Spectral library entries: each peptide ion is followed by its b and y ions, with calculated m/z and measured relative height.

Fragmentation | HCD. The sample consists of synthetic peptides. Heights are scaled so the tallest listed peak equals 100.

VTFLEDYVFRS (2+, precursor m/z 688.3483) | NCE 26
106.0499 1 y(1)
201.1234 39 b(2)
262.1510 12 y(2)
348.1918 23 b(3)
409.2194 26 y(3)
461.2758 13 b(4)
508.2878 20 y(4)
514.7560 4 y(8) 2+
588.2902 33 y(9) 2+
590.3184 7 b(5)
635.8270 16 b(10) 2+
638.8140 9 y(10) 2+
671.3511 24 y(5)
705.3454 4 b(6)
786.3781 48 y(6)
868.4087 4 b(7)
915.4207 100 y(7)
967.4771 2 b(8)
1028.5048 55 y(8)
1114.5455 1 b(9)
1175.5731 54 y(9)
1276.6208 10 y(10)

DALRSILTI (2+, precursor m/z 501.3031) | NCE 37
132.1019 62 y(1)
187.0713 11 b(2)
233.1496 68 y(2)
272.1479 2 b(5) 2+
300.1554 5 b(3)
328.6899 2 b(6) 2+
435.7558 3 b(8) 2+
456.2565 25 b(4)
543.2885 49 b(5)
656.3726 100 b(6)
702.4509 6 y(6)
769.4567 81 b(7)
815.5349 6 y(7)
870.5043 17 b(8)

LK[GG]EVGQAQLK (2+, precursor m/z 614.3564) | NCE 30
147.1128 12 y(1)
260.1969 13 y(2)
356.2292 17 b(2)
388.2554 6 y(3)
420.7323 2 b(7) 2+
459.2926 12 y(4)
484.7616 2 b(8) 2+
485.2718 17 b(3)
557.8144 41 y(9) 2+
584.3402 10 b(4)
587.3511 3 y(5)
644.3726 47 y(6)
743.4410 40 y(7)
769.4203 4 b(6)
840.4574 3 b(7)
872.4836 100 y(8)
968.5160 7 b(8)
1081.6000 4 b(9)
1114.6215 8 y(9)

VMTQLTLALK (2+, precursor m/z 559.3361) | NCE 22
147.1128 9 y(1)
231.1162 51 b(2)
260.1969 4 y(2)
331.2340 6 y(3)
332.1638 10 b(3)
393.7578 1 y(7) 2+
444.2816 42 y(8) 2+
460.2224 4 b(4)
509.8019 14 y(9) 2+
545.3657 16 y(5)
573.3065 5 b(5)
658.4498 21 y(6)
674.3542 2 b(6)
786.5084 17 y(7)
858.4753 2 b(8)
887.5560 100 y(8)
971.5594 2 b(9)
1018.5966 10 y(9)

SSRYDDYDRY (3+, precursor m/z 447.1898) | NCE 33
175.0713 6 b(2)
182.0812 28 y(1)
305.1350 4 b(5) 2+
308.6399 4 y(4) 2+
331.1725 15 b(3)
338.1823 46 y(2)
362.6485 1 b(6) 2+
453.2092 100 y(3)
494.2358 7 b(4)
583.2491 16 y(8) 2+
609.2627 29 b(5)
616.2725 51 y(4)
626.7651 52 y(9) 2+
724.2897 52 b(6)
731.2995 22 y(5)
846.3264 8 y(6)
1009.3898 4 y(7)

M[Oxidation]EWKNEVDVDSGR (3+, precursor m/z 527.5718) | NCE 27
175.1190 2 y(1)
232.1404 2 y(2)
267.1375 5 y(5) 2+
277.0853 8 b(2)
319.1725 24 y(3)
324.6510 2 y(6) 2+
353.1549 1 b(5) 2+
374.1852 1 y(7) 2+
417.6762 27 b(6) 2+
434.1994 53 y(4)
463.1646 5 b(3)
467.2104 7 b(7) 2+
524.7239 20 b(8) 2+
533.2678 33 y(5)
559.7755 5 y(10) 2+
574.2581 1 b(9) 2+
591.2595 2 b(4)
648.2947 100 y(6)
652.8151 16 y(11) 2+
705.3025 3 b(5)
717.3364 3 y(12) 2+
747.3632 10 y(7)
834.3451 29 b(6)
876.4058 2 y(8)
933.4135 4 b(7)
990.4487 3 y(9)
1048.4404 9 b(8)

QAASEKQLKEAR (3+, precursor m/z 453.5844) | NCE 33
175.1190 22 y(1)
200.1030 10 b(2)
246.1561 37 y(2)
252.1505 9 y(4) 2+
271.1401 4 b(3)
308.6925 9 y(5) 2+
358.1721 2 b(4)
372.7218 10 y(6) 2+
375.1987 83 y(3)
436.7693 62 y(7) 2+
492.7773 11 b(9) 2+
501.2906 30 y(8) 2+
503.2936 90 y(4)
544.8066 99 y(9) 2+
580.3251 100 y(10) 2+
592.8171 2 b(11) 2+
615.3097 8 b(6)
615.8437 29 y(11) 2+
616.3777 82 y(5)
744.4363 42 y(6)
872.5312 9 y(7)
1001.5738 2 y(8)
1088.6058 1 y(9)

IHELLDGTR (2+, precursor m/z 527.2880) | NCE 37
175.1190 14 y(1)
251.1503 68 b(2)
333.1881 84 y(3)
380.1928 31 b(3)
448.2150 11 y(4)
470.7460 72 y(8) 2+
493.2769 4 b(4)
561.2991 21 y(5)
674.3832 60 y(6)
803.4258 100 y(7)
940.4847 5 y(8)

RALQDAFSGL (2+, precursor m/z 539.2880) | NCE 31
132.1019 48 y(1)
189.1234 62 y(2)
276.1554 26 y(3)
292.6612 7 b(5) 2+
341.2296 8 b(3)
445.2299 9 b(8) 2+
469.2881 10 b(4)
584.3151 64 b(5)
655.3522 100 b(6)
802.4206 76 b(7)
889.4526 60 b(8)
946.4741 41 b(9)